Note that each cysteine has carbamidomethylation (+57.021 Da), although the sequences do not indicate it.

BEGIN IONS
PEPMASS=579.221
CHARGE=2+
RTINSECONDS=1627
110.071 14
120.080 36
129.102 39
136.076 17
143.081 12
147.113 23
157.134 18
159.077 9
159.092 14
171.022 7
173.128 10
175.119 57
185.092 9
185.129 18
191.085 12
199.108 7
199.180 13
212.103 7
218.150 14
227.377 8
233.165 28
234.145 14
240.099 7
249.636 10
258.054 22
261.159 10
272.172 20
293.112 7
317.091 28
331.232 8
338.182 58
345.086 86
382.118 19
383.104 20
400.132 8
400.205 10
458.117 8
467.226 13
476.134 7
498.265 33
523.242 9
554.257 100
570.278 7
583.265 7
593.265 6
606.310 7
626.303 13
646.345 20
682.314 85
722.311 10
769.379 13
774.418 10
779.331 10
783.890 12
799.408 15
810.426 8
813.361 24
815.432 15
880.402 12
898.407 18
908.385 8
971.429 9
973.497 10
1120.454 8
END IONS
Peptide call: CN(-17.03)SMQSEYR
Confidence: likely, 75%
Other contenders: anything else (long shot, 25%)
Precursor neutral mass: 1156.427 Da
Annotation: 136.076 Y immonium; 175.119 y(1); 258.054 b(2); 293.112 internal EY; 317.091 a(3); 338.182 y(2); 345.086 b(3); 458.117 b(4)-H2O; 467.226 y(3); 554.257 y(4); 682.314 y(5); 813.361 y(6)

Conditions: This one is from Homo sapiens. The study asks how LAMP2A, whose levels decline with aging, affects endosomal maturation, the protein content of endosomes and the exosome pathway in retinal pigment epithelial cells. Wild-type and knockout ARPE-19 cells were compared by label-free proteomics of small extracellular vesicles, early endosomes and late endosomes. Conditions of this sample: strain: ARPE-19; material: late endosomes; genotype: wild type. Proteins were cut into peptides with trypsin. The spectra were recorded on Q Exactive HF.